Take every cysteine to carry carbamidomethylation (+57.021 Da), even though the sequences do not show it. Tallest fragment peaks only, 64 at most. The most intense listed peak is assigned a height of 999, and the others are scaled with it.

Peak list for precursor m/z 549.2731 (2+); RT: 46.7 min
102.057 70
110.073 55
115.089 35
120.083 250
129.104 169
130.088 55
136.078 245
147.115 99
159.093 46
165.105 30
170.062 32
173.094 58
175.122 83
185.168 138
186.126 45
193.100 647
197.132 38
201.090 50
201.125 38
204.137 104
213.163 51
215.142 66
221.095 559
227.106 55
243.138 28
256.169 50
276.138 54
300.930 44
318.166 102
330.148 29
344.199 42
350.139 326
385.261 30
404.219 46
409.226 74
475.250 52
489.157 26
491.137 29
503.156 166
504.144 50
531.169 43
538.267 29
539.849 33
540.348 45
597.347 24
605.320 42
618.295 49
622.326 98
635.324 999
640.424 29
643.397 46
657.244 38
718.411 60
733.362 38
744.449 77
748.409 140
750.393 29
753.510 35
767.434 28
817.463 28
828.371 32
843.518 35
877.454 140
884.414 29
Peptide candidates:
1. GYEIPEFSR - very strong, 98%
Modified residues: none | Chemical formula: C50H72N12O16 | Share of listed intensity explained: 61% | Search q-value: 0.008
Fragment matches: 635.32 y5, 193.10 a2, 221.10 b2, 350.14 b3, 120.08 F immonium, 136.08 Y immonium, 877.45 y7, 748.41 y6, 318.17 y5^2, 175.12 y1, 409.23 y3, 102.06 E immonium, 215.14 EI-CO internal, 227.11 PE internal, 618.30 y5-NH3, 538.27 y4, 243.14 EI internal

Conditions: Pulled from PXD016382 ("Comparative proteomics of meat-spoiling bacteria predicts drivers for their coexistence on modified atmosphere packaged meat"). The sample: material: bacterial cells; medium: meat simulation medium; time: exponential growth phase. Proteins were cut into peptides with trypsin. Recorded with HCD fragmentation (instrument: Q Exactive HF-X).